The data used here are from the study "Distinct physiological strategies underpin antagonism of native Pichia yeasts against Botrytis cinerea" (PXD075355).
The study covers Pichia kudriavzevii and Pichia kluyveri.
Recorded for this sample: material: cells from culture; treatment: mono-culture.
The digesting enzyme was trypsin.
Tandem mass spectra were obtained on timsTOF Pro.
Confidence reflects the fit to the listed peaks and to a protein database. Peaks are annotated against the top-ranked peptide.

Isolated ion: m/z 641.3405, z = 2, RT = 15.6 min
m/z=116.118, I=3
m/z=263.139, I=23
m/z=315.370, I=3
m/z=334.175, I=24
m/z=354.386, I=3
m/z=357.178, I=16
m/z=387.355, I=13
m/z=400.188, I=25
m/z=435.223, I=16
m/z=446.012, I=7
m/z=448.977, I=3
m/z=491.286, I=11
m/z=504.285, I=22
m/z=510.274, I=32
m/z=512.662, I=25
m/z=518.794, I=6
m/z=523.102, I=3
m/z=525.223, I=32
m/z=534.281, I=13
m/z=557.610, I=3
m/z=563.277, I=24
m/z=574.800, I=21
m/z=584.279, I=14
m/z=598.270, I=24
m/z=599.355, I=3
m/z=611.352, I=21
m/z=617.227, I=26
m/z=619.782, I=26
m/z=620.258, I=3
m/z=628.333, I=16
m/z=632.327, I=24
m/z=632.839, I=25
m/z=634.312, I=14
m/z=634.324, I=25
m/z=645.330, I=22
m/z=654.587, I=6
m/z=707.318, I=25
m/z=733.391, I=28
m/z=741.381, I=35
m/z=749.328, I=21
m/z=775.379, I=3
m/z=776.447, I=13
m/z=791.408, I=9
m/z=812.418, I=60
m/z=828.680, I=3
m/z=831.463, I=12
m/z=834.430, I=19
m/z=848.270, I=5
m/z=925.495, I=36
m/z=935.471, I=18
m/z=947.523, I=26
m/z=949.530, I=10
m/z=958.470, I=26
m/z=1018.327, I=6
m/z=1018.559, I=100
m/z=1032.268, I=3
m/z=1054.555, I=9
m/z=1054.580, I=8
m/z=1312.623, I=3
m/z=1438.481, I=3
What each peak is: y5 at 491.286; y7 at 741.381; y8 at 812.418; y9 at 925.495; b3 at 357.178; b6 at 628.333
Candidate peptides:
* VEQIASYVSTGK (confidence 70%)